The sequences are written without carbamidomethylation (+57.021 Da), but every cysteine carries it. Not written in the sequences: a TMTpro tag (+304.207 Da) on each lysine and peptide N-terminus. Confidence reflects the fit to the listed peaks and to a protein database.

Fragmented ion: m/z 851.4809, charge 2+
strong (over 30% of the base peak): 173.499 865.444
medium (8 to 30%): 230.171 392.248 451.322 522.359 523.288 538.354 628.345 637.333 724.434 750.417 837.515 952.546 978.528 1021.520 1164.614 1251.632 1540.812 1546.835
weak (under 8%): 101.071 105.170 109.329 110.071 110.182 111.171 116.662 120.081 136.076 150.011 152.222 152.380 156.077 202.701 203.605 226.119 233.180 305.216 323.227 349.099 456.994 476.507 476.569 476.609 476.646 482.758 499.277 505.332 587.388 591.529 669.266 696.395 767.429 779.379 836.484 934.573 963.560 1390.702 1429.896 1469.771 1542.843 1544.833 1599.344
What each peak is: y1 = 451.322; y2 = 538.354; y3 = 724.434; y4 = 837.515; y5 = 952.546; b1 = 392.248; b2 = 523.288; b3 = 637.333; b4 = 750.417; b5 = 865.444; b6 = 978.528; b7 = 1164.614; b8 = 1251.632; tag ion = 305.216
Suggested sequence: SMNIDLWSK, very high, 99%
Mods: only the fixed ones; Elemental formula: C64[13C]14H126N14[15N]4O21S; Error: +3.3 ppm; Bonds covered: 8 of 8; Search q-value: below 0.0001; From protein: Leucine-rich PPR motif-containing protein, mitochondrial (Lrpprc, Q6PB66); Residues: 550-558; Neutral mass: 1700.947 Da; Stretches of unproven order: none

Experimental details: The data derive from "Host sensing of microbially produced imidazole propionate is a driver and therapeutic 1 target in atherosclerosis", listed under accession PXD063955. The sample was obtained from Mus musculus. Peptides were generated by digestion with trypsin. The mass spectrometer used was Orbitrap Fusion, with HCD as the fragmentation method.